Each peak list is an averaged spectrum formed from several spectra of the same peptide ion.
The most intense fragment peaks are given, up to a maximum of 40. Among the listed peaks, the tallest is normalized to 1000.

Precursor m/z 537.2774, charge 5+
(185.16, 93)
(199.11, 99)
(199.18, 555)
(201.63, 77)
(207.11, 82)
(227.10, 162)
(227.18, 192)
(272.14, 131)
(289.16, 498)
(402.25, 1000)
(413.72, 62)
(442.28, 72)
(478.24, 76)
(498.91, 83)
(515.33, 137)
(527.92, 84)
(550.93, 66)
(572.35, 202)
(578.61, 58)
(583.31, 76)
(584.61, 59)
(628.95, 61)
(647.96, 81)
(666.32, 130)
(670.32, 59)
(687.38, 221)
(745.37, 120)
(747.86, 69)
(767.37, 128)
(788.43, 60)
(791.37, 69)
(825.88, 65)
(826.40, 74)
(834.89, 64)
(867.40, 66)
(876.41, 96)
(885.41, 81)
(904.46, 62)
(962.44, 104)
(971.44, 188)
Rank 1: ILPELKDDKEISSHDSSTN(deam)GLINR (confidence 90%)
PTMs: deamidation on N19
Molecular formula: C113H188N32O43
Monoisotopic mass: 2681.3508 Da
Bond coverage: 8 of 23
Organism: Escherichia coli
What each peak is: 199.11 -> internal-PE-CO, 199.18 -> a(2), 201.63 -> y(3)^2, 227.10 -> internal-PE, 227.18 -> b(2), 272.14 -> y(2)-NH3, 289.16 -> y(2), 402.25 -> y(3), 515.33 -> y(4), 572.35 -> y(5), 583.31 -> internal-PELKD, 687.38 -> y(6), 788.43 -> y(7), 904.46 -> b(16)^2

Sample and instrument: Sample origin: Escherichia coli. Fragmentation used: HCD.